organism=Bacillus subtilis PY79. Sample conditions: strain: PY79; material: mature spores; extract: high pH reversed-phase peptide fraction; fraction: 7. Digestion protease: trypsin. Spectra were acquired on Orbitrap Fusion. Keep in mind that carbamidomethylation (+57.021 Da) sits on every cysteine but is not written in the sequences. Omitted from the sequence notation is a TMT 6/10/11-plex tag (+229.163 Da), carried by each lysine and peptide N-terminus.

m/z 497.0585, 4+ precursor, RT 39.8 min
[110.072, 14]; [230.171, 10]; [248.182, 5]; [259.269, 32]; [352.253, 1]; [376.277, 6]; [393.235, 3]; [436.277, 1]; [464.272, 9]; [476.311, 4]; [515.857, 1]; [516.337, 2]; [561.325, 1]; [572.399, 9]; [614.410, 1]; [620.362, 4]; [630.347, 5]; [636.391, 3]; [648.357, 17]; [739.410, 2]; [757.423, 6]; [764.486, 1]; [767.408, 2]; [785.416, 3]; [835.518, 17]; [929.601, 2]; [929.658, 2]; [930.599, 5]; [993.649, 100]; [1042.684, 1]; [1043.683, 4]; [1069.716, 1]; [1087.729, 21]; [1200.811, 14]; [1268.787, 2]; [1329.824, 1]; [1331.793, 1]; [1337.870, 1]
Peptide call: YAPSHLGTKPVK
Chance of being right: 99%
Mods: only the fixed ones | Formula: C84[13C]12H156N19[15N]3O22 | Theoretical neutral mass: 1984.2078 Da | Share of listed intensity explained: 42% | Protein match: Small, acid-soluble spore protein N (sspN, Q7WY69) | Organism: Bacillus subtilis | Observed mass: 1984.205 Da | Peptide ends: one end was not made by the enzyme | Order not shown by the fragments: P10-V11
Matched peaks: imm. H 110.072; cleaved tag 230.171; y(1) 376.277; b(1) 393.235; a(2) 436.277; b(2) 464.272; y(5)^2 515.857; GTK internal 516.337; b(3) 561.325; y(3) 572.399; a(4) 620.362; b(4)-18 630.347; b(4) 648.357; a(5) 757.423; b(5)-18 767.408; b(5) 785.416; y(4) 929.658; y(6)-18 1069.716; y(6) 1087.729; y(7) 1200.811; y(8) 1337.870